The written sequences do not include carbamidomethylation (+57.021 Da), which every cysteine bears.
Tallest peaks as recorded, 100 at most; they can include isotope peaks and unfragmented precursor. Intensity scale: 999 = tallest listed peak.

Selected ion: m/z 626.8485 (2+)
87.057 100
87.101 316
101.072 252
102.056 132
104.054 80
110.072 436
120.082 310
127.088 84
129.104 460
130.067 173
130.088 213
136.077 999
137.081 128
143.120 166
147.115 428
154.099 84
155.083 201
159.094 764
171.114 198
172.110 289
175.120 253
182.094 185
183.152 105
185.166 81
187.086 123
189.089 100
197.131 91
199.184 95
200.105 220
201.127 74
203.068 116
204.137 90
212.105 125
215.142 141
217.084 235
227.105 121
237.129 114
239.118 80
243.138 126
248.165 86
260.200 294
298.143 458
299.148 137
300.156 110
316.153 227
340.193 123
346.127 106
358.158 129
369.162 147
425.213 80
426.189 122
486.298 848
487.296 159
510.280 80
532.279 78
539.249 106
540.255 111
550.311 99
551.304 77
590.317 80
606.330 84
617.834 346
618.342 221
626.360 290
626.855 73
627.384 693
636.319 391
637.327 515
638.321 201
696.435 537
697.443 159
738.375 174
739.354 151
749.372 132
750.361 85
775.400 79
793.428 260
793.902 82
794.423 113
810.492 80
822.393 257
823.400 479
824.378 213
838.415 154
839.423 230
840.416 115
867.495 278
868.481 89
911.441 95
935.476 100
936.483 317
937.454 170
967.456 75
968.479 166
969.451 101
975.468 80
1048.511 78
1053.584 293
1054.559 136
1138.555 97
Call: QAWGNPLPELK
Confidence: very strong, 99%
Chemical formula: C58H89N15O16
Calculated mass: 1251.6612 Da
Error: +17.0 ppm
Cleavages seen: 5 of 10
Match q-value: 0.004
Protein match: Intercellular adhesion molecule 1 (ICAM1, P05362)
Protein positions: 420-430
Species: Homo sapiens
Precursor neutral mass: 1251.682 Da
Cleavage: one end was not made by the enzyme
Matched peaks:
- 87.057: Imm-N
- 101.072: a1
- 102.056: Imm-E
- 129.104: y1-H2O
- 130.088: y1-NH3
- 147.115: y1
- 159.094: Imm-W
- 172.110: a2
- 182.094: b2-H2O
- 200.105: b2
- 260.200: y2
- 340.193: internal LPE
- 358.158: internal WGN
- 369.162: b3-NH3
- 486.298: y4
- 617.834: precursor-H2O 2+
- 696.435: y6
- 697.443: y6 isotope
- 750.361: b7-NH3
- 1053.584: y9

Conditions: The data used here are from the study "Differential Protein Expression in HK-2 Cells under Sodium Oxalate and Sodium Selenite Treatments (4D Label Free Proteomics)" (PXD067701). The sample comes from Homo sapiens. Urea lysis, FASP trypsin digestion; nanoLC (EASY nLC 1200, 30 cm C18, 150 min gradient) on Q Exactive HF-X, data-dependent acquisition, HCD top 60. Sample details: strain: HK-2; material: cells. Digestion: trypsin. Fragmentation = HCD.